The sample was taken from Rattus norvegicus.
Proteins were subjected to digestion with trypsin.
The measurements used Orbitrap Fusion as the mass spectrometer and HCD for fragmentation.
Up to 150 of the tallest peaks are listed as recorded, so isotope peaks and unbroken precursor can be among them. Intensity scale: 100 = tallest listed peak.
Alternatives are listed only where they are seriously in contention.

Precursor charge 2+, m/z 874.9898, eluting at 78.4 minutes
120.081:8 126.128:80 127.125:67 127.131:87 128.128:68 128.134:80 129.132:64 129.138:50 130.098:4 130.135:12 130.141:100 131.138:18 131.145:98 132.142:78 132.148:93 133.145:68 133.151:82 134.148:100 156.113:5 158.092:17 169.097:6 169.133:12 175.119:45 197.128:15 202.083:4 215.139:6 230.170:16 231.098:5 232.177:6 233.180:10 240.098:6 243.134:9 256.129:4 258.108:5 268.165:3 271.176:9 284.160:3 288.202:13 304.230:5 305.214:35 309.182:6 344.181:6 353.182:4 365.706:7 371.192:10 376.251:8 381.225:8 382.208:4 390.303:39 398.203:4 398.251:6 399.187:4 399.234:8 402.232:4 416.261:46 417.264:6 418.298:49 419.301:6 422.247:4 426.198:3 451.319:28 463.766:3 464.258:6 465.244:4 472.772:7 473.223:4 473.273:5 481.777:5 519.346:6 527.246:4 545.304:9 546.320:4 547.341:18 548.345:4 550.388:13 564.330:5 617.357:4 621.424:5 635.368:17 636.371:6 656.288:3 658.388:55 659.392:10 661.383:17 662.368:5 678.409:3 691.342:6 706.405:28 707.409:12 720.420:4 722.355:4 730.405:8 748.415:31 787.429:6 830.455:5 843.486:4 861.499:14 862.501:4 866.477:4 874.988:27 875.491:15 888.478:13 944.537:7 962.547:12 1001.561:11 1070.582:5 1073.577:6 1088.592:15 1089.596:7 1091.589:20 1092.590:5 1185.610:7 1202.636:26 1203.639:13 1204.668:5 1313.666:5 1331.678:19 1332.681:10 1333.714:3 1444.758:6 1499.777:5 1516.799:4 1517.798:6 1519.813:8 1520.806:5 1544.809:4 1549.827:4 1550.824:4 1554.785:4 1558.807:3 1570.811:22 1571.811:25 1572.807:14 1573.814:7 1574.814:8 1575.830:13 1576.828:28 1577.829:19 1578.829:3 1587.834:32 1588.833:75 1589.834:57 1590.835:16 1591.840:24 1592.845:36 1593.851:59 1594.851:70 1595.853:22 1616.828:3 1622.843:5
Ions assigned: {"175.119": "y1 +R", "288.202": "y2 +L", "416.261": "y3 +Q", "545.304": "y4 +E", "658.388": "y5 +L", "787.429": "y6 +E", "888.478": "y7 +T", "1001.561": "y8 +L", "1088.592": "y9 +S", "1202.636": "y10 +N", "1331.678": "y11 +E", "418.298": "b1 +[TMTpro]-L", "547.341": "b2 +E", "661.383": "b3 +N", "748.415": "b4 +S", "861.499": "b5 +L", "962.547": "b6 +T", "1091.589": "b7 +E", "1204.668": "b8 +L", "1333.714": "b9 +E", "158.092": "y1-17", "271.176": "y2-17", "398.251": "y3-18", "399.234": "y3-17", "1070.582": "y9-18", "1185.610": "y10-17", "1313.666": "y11-18", "730.405": "b4-18", "843.486": "b5-18", "944.537": "b6-18", "1073.577": "b7-18", "1444.758": "b10-17", "390.303": "a1", "519.346": "a2", "720.420": "a4", "866.477": "parent-17^2", "874.988": "parent^2", "197.128": "int(LT-18)", "202.083": "int(NS)", "215.139": "int(LT)", "231.098": "int(TE)", "240.098": "int(EQ-18)", "243.134": "int(EL)", "258.108": "int(EQ)", "344.181": "int(LTE)", "353.182": "int(LEQ-18)", "371.192": "int(LEQ)", "473.223": "int(TELE)", "305.214": "cleaved tag", "126.128": "tag reporter", "127.125": "tag reporter", "127.131": "tag reporter", "128.128": "tag reporter", "128.134": "tag reporter", "129.132": "tag reporter", "129.138": "tag reporter", "130.135": "tag reporter", "130.141": "tag reporter", "131.138": "tag reporter", "131.145": "tag reporter", "132.142": "tag reporter", "132.148": "tag reporter", "133.145": "tag reporter", "133.151": "tag reporter", "134.148": "tag reporter", "417.264": "y3+i", "419.301": "b1+i", "548.345": "b2+i", "659.392": "y5+i", "862.501": "b5+i", "875.491": "parent^2+i", "1089.596": "y9+i", "1092.590": "b7+i", "1203.639": "y10+i", "1332.681": "y11+i"}
Proposed sequence: [TMTpro]-LENSLTELEQLR
How sure: secure
Formula: C69[13C]7H130N18[15N]2O26
Precursor mass error: +0.6 ppm
Backbone bonds with an ion: 11 of 11
Measured neutral mass: 1747.965 Da
Stretches of unproven order: none